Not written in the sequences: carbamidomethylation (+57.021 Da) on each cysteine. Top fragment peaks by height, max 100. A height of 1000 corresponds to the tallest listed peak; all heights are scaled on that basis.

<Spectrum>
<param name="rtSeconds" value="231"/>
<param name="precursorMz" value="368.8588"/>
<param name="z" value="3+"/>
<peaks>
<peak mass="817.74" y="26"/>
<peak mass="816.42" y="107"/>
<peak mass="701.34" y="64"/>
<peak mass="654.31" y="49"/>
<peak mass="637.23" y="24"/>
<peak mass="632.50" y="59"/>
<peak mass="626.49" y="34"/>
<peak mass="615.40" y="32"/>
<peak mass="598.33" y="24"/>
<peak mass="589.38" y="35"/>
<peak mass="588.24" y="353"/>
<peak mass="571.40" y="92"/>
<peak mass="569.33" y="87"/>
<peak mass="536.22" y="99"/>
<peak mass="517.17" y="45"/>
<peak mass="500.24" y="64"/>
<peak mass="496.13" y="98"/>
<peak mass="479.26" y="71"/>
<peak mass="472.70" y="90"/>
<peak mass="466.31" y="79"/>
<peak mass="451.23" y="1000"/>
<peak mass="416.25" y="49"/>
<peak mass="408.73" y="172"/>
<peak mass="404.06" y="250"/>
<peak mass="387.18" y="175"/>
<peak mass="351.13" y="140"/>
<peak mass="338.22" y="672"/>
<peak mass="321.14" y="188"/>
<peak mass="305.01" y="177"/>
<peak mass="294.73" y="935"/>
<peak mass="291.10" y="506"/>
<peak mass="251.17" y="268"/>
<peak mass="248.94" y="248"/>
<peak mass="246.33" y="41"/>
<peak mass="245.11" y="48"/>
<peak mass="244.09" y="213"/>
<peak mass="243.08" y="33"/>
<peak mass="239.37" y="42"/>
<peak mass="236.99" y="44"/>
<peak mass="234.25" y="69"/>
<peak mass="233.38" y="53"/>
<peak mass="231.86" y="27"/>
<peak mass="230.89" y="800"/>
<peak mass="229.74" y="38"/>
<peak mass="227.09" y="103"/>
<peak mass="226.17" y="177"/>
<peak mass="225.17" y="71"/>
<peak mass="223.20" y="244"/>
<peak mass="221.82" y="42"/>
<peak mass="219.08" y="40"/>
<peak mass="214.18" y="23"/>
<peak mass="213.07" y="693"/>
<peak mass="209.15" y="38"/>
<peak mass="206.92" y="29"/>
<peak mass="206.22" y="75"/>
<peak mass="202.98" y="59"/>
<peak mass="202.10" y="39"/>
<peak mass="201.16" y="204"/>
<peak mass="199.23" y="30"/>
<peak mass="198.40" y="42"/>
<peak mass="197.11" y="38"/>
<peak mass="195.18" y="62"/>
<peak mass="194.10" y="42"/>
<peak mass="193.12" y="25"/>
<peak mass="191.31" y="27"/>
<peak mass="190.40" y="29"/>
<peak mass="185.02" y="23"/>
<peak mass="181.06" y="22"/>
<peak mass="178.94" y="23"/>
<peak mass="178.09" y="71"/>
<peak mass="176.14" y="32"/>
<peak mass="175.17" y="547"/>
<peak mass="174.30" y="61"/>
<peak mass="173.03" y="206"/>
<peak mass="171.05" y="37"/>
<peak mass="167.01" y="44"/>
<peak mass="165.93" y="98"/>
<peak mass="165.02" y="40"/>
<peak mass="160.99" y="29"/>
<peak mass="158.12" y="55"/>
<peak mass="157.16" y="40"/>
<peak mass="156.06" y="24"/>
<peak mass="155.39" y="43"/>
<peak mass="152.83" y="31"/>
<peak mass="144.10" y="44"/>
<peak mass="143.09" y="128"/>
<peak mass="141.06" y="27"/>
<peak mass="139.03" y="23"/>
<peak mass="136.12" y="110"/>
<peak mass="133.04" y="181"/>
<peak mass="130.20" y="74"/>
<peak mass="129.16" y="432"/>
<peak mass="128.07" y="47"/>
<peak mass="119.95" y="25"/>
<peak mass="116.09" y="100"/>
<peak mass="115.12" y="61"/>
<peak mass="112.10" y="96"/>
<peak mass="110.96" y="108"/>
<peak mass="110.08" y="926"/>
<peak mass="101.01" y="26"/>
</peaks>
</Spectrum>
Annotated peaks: 175.17 [y1 +R]; 338.22 [y2 +Y]; 451.23 [y3 +I]; 226.17 [y3^2]; 588.24 [y4 +H]; 294.73 [y4^2]; 701.34 [y5 +I]; 351.13 [y5^2]; 816.42 [y6 +D]; 408.73 [y6^2]; 472.70 [y7^2 +K]; 404.06 [b3 +CKD]; 517.17 [b4 +I]; 654.31 [b5 +H]; 321.14 [y2-17]; 387.18 [b3-17]; 133.04 [a1]; 110.08 [H immonium]; 136.12 [Y immonium]; 589.38 [y4 isotope]
Top hit: CKDIHIYR
Match confidence: near certain, 99%
Modified residues: only the fixed ones
Molecular formula: C48H77N15O13S
Calculated mass: 1103.5546 Da
Explained intensity: 45%
Backbone bonds with an ion: 7 of 7
Residues whose order the peaks leave open: none

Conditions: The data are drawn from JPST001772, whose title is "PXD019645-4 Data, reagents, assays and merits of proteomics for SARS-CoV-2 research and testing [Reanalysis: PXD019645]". Protein cleavage by trypsin. Acquisition was done on Orbitrap Fusion Lumos. MS2 resolution: low (0.5 m/z tolerance).